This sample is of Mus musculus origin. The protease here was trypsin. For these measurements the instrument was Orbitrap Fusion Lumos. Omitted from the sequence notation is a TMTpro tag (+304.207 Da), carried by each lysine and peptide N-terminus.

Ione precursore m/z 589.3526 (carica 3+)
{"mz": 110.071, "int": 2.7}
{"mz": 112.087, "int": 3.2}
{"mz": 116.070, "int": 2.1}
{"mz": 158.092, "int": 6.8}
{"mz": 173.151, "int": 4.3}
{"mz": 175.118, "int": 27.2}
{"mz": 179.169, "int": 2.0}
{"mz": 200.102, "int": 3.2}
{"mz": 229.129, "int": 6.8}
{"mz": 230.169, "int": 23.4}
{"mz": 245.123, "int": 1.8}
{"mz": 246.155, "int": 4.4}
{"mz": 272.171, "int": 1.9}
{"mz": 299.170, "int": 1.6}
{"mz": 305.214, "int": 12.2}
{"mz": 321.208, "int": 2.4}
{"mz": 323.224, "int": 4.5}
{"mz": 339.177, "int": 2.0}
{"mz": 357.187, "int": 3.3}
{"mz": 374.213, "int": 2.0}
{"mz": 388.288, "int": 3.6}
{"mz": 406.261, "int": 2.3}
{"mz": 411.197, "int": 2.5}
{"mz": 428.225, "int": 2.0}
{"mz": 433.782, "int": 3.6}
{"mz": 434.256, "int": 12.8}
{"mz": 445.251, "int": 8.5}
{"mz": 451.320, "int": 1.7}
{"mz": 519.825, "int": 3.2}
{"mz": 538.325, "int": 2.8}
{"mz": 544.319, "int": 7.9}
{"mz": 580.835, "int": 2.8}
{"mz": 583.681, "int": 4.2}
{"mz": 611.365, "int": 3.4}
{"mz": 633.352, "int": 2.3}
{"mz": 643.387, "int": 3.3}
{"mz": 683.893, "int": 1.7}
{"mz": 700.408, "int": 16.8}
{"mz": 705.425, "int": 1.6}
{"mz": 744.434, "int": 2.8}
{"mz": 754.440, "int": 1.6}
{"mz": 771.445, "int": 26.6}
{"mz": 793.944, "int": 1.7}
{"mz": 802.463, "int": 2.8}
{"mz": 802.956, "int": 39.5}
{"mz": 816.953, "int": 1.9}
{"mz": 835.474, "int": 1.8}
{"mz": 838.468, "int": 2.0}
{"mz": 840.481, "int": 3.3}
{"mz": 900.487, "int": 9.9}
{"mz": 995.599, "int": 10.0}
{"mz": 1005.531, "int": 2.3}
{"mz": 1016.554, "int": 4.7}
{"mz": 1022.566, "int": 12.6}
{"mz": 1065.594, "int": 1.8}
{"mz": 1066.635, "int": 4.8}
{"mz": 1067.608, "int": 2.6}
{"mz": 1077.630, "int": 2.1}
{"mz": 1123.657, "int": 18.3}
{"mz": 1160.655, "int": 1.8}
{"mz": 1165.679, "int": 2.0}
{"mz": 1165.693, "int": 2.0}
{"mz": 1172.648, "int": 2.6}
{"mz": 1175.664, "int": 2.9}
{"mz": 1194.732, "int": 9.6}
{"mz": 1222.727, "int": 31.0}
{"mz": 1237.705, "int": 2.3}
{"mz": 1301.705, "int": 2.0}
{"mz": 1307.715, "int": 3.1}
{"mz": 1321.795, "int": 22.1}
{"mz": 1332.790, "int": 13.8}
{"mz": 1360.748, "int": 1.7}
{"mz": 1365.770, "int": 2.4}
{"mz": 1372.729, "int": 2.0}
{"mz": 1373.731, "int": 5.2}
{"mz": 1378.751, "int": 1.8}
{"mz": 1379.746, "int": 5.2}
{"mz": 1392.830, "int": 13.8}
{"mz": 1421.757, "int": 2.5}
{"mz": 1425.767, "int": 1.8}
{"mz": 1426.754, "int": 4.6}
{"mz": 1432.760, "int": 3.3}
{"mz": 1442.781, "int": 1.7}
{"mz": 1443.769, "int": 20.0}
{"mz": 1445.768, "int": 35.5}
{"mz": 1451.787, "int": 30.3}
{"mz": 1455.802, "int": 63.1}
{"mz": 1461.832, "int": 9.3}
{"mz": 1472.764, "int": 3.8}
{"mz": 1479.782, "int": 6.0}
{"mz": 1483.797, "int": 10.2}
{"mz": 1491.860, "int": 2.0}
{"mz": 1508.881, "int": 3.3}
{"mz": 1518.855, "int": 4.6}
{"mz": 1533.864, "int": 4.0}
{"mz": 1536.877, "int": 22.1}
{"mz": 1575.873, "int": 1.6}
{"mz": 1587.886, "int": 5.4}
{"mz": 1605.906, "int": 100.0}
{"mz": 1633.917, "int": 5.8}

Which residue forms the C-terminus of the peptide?
R (arginine).

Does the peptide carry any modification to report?
No, nothing to report.

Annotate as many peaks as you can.
- y1+ +R, 175.118
- y2+ +A, 246.155
- y3+ +Q, 374.213
- y4+ +A, 445.251
- y5+ +V, 544.319
- y6+ +V, 643.387
- y7+ +G, 700.408
- y8+ +A, 771.445
- y9+ +E, 900.487
- y10+ +K, 1332.790
- b1+ +E, 434.256
- b2++ +K, 433.782
- b3+ +E, 995.599
- b4+ +A, 1066.635
- b5+ +G, 1123.657
- b6+ +V, 1222.727
- b7+ +V, 1321.795
- b8+ +A, 1392.830
- y1-NH3+, 158.092
- y2-NH3+, 229.129
- y3-NH3+, 357.187
- y4-NH3+, 428.225
- a1+, 406.261
- a6+, 1194.732
- prec-NH3+++, 583.681
- internal VAQ, 299.170
- immonium R-NH3, 112.087
- whole tag, 305.214

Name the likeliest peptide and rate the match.
EKEAGVVAQAR
How sure: 0.99

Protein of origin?
NAD-capped RNA hydrolase NUDT12 (Nudt12, Q9DCN1), residues 262 to 272.

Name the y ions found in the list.
y1, y2, y3, y4, y5, y6, y7, y8, y9 and y10.

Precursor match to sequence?
Since the calculated m/z is 589.3521, the error works out to +0.9 ppm.

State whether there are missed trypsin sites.
1, C-terminal to K2.